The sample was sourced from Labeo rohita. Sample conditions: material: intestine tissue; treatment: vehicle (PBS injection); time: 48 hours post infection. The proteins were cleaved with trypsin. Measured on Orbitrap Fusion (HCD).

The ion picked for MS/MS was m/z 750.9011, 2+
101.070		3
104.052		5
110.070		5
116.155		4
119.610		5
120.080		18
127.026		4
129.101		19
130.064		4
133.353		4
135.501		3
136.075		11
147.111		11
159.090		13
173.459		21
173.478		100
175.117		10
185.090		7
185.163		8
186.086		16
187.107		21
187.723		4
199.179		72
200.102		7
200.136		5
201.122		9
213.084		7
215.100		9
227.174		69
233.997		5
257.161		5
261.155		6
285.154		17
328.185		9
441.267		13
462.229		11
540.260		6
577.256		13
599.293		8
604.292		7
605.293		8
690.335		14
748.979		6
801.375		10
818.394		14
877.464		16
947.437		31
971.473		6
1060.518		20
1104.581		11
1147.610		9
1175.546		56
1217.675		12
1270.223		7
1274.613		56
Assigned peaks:
y(1): 147.111
y(3): 462.229
y(4): 577.256
y(5): 690.335
y(6): 818.394
y(7): 947.437
y(8): 1060.518
y(9): 1175.546
y(10): 1274.613
b(2): 227.174
b(4): 441.267
y(1)-H2O: 129.101
y(6)-NH3: 801.375
a(2): 199.179
int(VD-CO): 187.107
int(VD): 215.100
int(LVD): 328.185
immonium Q: 101.070
immonium W: 159.090
Potential peptides: {"ILVDIEQLDWEK": "99%"}
Calculated mass: 1499.7872 Da | Mass error: +0.3 ppm | Source protein: Alpha-1,4 glucan phosphorylase (H4Q32_010959, A0ABQ8LXA3) | Neutral mass: 1499.788 Da | Residues whose order the peaks leave open: W10-E11